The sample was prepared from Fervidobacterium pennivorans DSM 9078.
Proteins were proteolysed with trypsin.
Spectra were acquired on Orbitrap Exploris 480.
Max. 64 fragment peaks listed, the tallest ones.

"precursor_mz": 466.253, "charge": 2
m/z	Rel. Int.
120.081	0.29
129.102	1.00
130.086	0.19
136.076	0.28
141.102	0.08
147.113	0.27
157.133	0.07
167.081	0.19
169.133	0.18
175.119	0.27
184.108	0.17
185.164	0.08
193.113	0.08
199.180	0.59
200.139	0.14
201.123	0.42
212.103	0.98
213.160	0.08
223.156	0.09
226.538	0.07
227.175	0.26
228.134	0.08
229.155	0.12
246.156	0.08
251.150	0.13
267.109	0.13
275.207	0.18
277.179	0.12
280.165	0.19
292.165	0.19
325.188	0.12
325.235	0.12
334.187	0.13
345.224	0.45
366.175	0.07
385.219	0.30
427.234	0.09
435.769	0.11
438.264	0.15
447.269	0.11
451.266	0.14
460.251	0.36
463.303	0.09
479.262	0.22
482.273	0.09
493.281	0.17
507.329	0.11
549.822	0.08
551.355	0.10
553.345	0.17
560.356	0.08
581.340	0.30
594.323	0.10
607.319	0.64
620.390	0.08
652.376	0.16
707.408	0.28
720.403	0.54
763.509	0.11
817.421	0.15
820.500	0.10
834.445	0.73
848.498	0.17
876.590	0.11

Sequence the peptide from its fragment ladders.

The 2+ precursor ion, m/z 466.253, has neutral mass 930.491 Da.

The y series goes from the C-terminus, and its starting value is water plus a proton (19.018):
y1 175.119: +156.101 = R
y2 246.156: +71.037 = A
y3 345.224: +99.068 = V
y4 460.251: +115.027 = D
y5 607.319: +147.068 = F
y6 720.403: +113.084 = L/I
y7 834.445: +114.042 = N
Last y -> MH+ (whole peptide): 97.05 = P

For the b series, read from the N-terminus and start from a proton (1.007):
b2 212.103: +211.096 = a gap, perhaps N + P
b3 325.188: +113.085 = L/I

Matched peptide: PNIFDVAR. Calculated mass: 930.492 Da. Note that the steps do not separate L from I.

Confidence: 99%
Explained peaks: 212.103 b2; 834.445 y7; 607.319 y5; 720.403 y6; 345.224 y3; 460.251 y4; 120.081 F immonium; 175.119 y1; 184.108 a2; 817.421 y7-17; 325.188 b3; 246.156 y2